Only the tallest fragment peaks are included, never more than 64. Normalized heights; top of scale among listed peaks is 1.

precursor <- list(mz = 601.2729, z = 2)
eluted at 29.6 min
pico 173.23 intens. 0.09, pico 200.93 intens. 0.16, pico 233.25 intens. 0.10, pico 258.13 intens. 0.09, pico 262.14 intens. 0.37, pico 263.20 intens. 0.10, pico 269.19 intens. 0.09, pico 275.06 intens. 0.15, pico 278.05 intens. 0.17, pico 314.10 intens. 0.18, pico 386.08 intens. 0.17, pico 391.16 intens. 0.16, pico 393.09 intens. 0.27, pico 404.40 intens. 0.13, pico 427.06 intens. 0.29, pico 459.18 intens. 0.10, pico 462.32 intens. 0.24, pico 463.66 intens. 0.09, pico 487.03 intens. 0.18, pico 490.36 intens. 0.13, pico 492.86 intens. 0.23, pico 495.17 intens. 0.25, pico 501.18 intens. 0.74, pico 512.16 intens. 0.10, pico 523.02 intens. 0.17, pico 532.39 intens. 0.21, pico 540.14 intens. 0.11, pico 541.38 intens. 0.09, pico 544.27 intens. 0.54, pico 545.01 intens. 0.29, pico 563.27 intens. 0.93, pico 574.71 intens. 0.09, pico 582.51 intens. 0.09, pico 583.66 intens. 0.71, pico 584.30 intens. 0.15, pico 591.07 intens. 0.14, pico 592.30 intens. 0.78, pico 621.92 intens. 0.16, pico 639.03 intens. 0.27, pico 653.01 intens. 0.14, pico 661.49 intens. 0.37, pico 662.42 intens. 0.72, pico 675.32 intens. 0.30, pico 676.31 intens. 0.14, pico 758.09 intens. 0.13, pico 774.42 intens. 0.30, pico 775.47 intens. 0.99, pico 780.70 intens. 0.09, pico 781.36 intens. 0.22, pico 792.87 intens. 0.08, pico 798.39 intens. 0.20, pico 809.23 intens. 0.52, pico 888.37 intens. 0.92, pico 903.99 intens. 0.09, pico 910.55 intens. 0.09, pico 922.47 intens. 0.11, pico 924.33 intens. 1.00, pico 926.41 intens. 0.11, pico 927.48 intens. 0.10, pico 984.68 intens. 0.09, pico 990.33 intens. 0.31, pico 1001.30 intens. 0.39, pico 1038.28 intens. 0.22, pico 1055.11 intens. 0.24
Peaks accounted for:
924.33	y8+
563.27	y5+
592.30	precursor-H2O++
662.42	y6+
809.23	y7+
262.14	y2+
639.03	b5+
393.09	b3+
462.32	y4+
1038.28	y9+ or b9-NH3+
523.02	b4-NH3+
278.05	b2+
391.16	y3+
540.14	b4+
922.47	b8-H2O+
512.16	a4+
Best hit: YNDFVTAEDK (very high, 99%)
Formula: C53H76N12O20 | Theoretical neutral mass: 1200.5299 Da | Matched intensity: 36% | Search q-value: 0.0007 | Organism: Oryza sativa | Order not fixed by the main ion series: Y1-N2, D9-K10

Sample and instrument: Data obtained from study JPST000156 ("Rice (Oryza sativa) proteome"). The biological source of the sample is Oryza sativa. Sample conditions: material: undifferentiated cultured cells; extract: tryptic digest; fraction: SCX flow-through. Proteins were proteolysed with trypsin. Instrument used: LTQ Orbitrap. Fragmentation used: CID. Expect fragment mass errors of up to 0.5 m/z.